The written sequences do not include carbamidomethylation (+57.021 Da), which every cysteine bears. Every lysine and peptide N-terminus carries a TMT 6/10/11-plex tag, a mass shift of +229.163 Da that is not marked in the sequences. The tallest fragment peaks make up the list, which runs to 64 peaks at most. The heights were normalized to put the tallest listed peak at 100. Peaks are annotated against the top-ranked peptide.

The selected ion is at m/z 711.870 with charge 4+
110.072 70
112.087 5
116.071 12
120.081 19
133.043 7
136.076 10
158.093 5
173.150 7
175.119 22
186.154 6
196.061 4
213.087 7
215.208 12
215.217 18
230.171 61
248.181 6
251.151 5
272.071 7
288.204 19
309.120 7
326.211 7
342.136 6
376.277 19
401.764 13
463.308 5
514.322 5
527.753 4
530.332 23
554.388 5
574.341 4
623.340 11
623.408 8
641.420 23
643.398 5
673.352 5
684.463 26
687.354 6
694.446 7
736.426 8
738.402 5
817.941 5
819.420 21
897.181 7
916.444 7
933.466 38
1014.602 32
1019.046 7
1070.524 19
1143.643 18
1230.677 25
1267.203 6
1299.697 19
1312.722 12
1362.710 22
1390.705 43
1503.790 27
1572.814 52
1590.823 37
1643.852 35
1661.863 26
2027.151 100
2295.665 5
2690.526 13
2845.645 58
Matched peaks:
y1 175.12
y2 288.20
y4 530.33
y7 819.42
y8 933.47
y9 1070.52
b3++ 401.76
b5 1014.60
b6 1143.64
b7 1230.68
b8 1390.71
b9 1503.79
b10 1590.82
b11 1661.86
y1-NH3 158.09
y8-NH3 916.44
b10-H2O 1572.81
b11-H2O 1643.85
a8 1362.71
internal PD 213.09
internal LH 251.15
Imm-H 110.07
Imm-R-NH3 112.09
Imm-C(cam) 133.04
cleaved tag 230.17
Top hit: KSQPDESCLSALHNSSDLELR (98%)
Mods: only the fixed ones
Monoisotopic mass: 2843.4489 Da
Bond coverage: 14 of 20
Protein: Serine/threonine-protein kinase LMTK2 (LMTK2, Q8IWU2)
Location: 1157-1177
Protein's organism: Homo sapiens
Measured neutral mass: 2843.451 Da

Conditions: The sample was sourced from Homo sapiens. Conditions of this sample: strain: iPSC line with NKX2-1 GFP and SFTPC tdTomato reporters; material: iPSC-derived alveolar epithelial type 2 cells; genotype: doxycycline-inducible KRAS G12D in AAVS1; extract: whole proteome; tmt mix: doxycycline vs vehicle. Protease: trypsin. Instrument | Q Exactive HF-X. Fragment peaks have been charge-reduced to 1+ wherever their charge could be determined.